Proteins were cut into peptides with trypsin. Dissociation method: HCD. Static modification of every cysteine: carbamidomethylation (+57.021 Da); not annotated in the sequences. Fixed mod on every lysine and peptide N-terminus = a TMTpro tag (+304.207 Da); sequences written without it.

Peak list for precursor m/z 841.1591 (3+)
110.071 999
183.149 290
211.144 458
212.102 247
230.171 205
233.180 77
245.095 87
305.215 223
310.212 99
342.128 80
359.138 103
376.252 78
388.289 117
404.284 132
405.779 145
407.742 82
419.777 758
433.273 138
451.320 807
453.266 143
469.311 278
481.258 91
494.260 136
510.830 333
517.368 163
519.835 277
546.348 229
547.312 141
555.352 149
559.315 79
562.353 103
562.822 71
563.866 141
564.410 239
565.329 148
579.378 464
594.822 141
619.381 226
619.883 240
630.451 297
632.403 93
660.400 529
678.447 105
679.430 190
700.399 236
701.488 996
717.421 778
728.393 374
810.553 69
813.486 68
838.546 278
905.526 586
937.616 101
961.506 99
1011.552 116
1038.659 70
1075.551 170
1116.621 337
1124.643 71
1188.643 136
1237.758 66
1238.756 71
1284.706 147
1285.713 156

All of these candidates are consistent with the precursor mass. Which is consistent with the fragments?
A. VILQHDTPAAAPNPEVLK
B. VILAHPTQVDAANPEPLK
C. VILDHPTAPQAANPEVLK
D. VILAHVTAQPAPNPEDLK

D, which is VILAHVTAQPAPNPEDLK.

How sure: confident, 99%
Fragment ions: 110.071 -> imm(H) | 212.102 -> int(PN) | 305.215 -> whole tag | 342.128 -> int(PED) | 404.284 -> b1 | 419.777 -> b5++ | 451.320 -> y1 | 453.266 -> y5++ | 469.311 -> b6++ | 510.830 -> b7-H2O++ | 517.368 -> b2 | 519.835 -> b7++ | 546.348 -> b8-H2O++ | 555.352 -> b8++ | 619.381 -> b9++ | 619.883 -> b9++ iso1 | 630.451 -> b3 | 679.430 -> y3 | 701.488 -> b4 | 810.553 -> a5 | 838.546 -> b5 | 905.526 -> y5 | 937.616 -> b6 | 1038.659 -> b7 | 1116.621 -> y7 | 1237.758 -> b9 | 1238.756 -> b9 iso1 | 1284.706 -> y9 | 1285.713 -> y9 iso1